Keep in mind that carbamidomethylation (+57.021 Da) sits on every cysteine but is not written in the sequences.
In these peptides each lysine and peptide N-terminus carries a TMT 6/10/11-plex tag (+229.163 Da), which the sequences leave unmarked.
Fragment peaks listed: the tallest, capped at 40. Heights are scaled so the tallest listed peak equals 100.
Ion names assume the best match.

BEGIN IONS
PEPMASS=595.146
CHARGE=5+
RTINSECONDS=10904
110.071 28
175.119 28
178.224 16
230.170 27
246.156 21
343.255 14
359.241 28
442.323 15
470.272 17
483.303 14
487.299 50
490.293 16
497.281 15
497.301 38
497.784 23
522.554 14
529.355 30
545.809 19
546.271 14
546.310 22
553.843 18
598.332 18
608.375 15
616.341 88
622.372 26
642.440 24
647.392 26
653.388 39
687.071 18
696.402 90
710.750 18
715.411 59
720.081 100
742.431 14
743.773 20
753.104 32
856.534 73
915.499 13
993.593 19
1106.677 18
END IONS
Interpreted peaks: 110.071 -> Imm-H, 175.119 -> y1, 230.170 -> cleaved tag, 246.156 -> y2, 343.255 -> b1, 359.241 -> y3, 442.323 -> b2, 470.272 -> y4-NH3, 487.299 -> y4, 497.301 -> b7++, 529.355 -> b3, 553.843 -> b8++, 598.332 -> y5-H2O, 616.341 -> y5, 622.372 -> b9++, 642.440 -> b4, 653.388 -> b13+++, 696.402 -> b14+++, 715.411 -> y6, 720.081 -> b15+++, 753.104 -> b16+++, 856.534 -> b6, 993.593 -> b7, 1106.677 -> b8
First choice: LVSLVDHLHLEKDEAVVEQIAR
Estimated confidence: almost certain, 99%
Mods: only the fixed ones; Elemental formula: C127[13C]8H225N33[15N]2O39; Monoisotopic mass: 2970.6908 Da; Backbone bonds with an ion: 17 of 21; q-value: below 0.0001; Order not fixed by the main ion series: V5-D6, L10-D13

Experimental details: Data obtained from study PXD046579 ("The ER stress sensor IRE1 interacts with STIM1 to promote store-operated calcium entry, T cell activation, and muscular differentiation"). In terms of species, the sample is from Mus musculus. The sample: strain: mouse embryonic fibroblasts; material: cells; medium: 25 mM glucose medium; extract: Fe-NTA phosphopeptide enrichment; mixed genotypes: IRE1 knockout and IRE1 knockout with IRE1-HA re-expression. Proteolysis: trypsin. Spectra were acquired by HCD fragmentation; the instrument was Orbitrap Fusion Lumos.